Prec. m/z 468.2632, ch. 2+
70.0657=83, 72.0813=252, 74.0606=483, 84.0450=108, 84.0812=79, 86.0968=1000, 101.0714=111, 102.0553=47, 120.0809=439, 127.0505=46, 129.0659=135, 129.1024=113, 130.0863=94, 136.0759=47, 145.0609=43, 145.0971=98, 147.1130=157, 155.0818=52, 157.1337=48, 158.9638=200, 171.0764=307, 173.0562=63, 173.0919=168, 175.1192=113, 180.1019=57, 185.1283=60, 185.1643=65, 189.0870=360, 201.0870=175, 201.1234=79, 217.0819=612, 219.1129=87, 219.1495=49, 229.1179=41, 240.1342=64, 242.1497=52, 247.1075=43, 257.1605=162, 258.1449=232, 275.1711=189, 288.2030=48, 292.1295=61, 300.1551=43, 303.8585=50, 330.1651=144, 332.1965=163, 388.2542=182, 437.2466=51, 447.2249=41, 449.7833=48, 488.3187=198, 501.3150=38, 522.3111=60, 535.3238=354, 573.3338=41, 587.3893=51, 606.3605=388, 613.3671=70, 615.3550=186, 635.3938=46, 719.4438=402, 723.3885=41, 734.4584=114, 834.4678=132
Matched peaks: 147.1130 (y_1 +K), 275.1711 (y_2 +Q), 388.2542 (y_3 +L), 535.3238 (y_4 +F), 606.3605 (y_5 +A), 719.4438 (y_6 +L), 834.4678 (y_7 +D), 217.0819 (b_2 +TD), 330.1651 (b_3 +L), 129.1024 (y_1-H2O), 130.0863 (y_1-NH3), 257.1605 (y_2-H2O), 258.1449 (y_2-NH3), 74.0606 (a_1), 189.0870 (a_2), 157.1337 (int. LA-CO), 185.1283 (int. LA), 201.1234 (int. DL-CO), 219.1129 (int. AF), 229.1179 (int. DL), 242.1497 (int. LQ), 300.1551 (int. DLA), 332.1965 (int. LAF), 447.2249 (int. DLAF), 84.0450 (imm Q-NH3), 84.0812 (imm K-NH3), 86.0968 (imm L/I), 101.0714 (imm Q), 120.0809 (imm F)
Candidate peptides: {"TDLAFLQK": "very strong, 99%"}
Mods: none; Formula: C43H70N10O13; Calculated monoisotopic mass: 934.5124 Da; Share of listed intensity explained: 66%; From protein: Putative Mn2+-dependent serine/threonine protein kinase (NVIE_007880, A0A060HP79); Protein positions: 157-164; Species: Nitrososphaera viennensis; Residues whose order the peaks leave open: none

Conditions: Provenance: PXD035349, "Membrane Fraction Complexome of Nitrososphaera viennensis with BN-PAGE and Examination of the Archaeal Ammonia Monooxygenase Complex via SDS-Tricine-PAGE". The sample was obtained from Nitrososphaera viennensis EN76. Recorded for this sample: strain: EN76; material: membrane fraction; medium: freshwater medium with ammonium chloride and pyruvate; setting: continuous bioreactor culture; extract: n-dodecyl-beta-D-maltoside solubilised membrane proteins, gel bands. Protease used: trypsin. Instrument = Q Exactive HF. The software merged each recognised isotope cluster into one peak at charge 1.